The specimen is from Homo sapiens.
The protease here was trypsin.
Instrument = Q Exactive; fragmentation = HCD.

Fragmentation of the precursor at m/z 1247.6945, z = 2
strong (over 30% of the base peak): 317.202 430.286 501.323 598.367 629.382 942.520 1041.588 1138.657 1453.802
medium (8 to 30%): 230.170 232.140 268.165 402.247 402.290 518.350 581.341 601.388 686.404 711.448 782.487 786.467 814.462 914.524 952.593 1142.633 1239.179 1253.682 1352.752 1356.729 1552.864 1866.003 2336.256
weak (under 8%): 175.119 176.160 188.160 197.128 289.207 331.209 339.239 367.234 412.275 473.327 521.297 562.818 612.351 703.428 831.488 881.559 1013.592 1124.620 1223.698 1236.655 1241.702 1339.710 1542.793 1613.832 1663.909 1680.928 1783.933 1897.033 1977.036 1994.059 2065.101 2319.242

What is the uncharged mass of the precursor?
2493.374 Da, calculated as (m/z − 1.00728) × 2.

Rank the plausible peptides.
1. [+229.1629]-SLAQGQQVTVDGEAVALPVAVGR [confident]

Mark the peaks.
175.119 y1
197.128 int. PV
230.170 cleaved tag
232.140 y2
268.165 int. PVA
289.207 a1
317.202 b1
331.209 y3
367.234 int. PVAV
402.247 y4
402.290 a2
412.275 b2-H2O
430.286 b2
473.327 a3
501.323 b3
581.341 y6-NH3
598.367 y6
601.388 a4
612.351 b4-NH3
629.382 b4
686.404 b5
711.448 y7
782.487 y8
786.467 a6
814.462 b6
881.559 y9
914.524 a7
942.520 b7
952.593 y10
1013.592 a8
1041.588 b8
1124.620 b9-H2O
1138.657 y12
1142.633 b9
1223.698 b10-H2O
1236.655 y13-NH3
1239.179 precursor-NH3^2
1241.702 b10
1253.682 y13
1339.710 b11-NH3
1352.752 y14
1356.729 b11
1453.802 y15
1542.793 b13
1552.864 y16
1613.832 b14
1663.909 y17-NH3
1680.928 y17
1783.933 b16
1866.003 y19
1897.033 b17
1977.036 b18-NH3
1994.059 b18
2065.101 y21

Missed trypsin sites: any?
No, none.

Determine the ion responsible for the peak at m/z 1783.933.
m/z 1783.933 represents b16, namely the first 16 residues (SLAQGQQVTVDGEAVA), charge 1+.